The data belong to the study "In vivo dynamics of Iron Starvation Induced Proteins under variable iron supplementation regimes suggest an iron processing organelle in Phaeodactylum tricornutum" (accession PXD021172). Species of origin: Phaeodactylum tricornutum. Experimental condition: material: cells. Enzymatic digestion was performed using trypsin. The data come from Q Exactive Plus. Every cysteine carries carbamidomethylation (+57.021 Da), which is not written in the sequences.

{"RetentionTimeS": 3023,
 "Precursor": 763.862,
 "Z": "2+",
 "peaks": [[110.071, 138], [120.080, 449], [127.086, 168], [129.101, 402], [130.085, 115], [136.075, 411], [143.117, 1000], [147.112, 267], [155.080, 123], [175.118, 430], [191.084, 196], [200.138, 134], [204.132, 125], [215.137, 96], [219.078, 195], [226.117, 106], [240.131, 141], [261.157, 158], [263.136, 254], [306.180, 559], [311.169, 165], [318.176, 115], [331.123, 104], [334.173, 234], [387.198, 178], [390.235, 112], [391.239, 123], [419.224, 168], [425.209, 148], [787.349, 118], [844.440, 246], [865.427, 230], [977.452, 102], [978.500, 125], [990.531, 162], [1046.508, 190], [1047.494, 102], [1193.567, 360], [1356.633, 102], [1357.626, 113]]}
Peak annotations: 147.112 -> y1 +K, 261.157 -> y2 +N, 318.176 -> y3 +G, 419.224 -> y4 +T, 865.427 -> y8, 219.078 -> b2 +M[Oxidation]A, 129.101 -> y1-H2O, 130.085 -> y1-NH3, 155.080 -> b2-CH4SO, 191.084 -> a2, 331.123 -> internal SEN, 120.080 -> imm(F)
Candidate sequences:
1. M[Oxidation]ASENLGEFLTGNK: very likely
Formula: C64H103N17O24S; Monoisotopic mass: 1525.7083 Da; Share of listed intensity explained: 29%; Bond coverage: 6 of 13; Protein: Transmembrane 9 superfamily member (PHATR_25752, B5Y536); Protein positions: 69-82; Neutral mass: 1525.709 Da; Order not fixed by the main ion series: M1-A2, S3-L6, G7-L10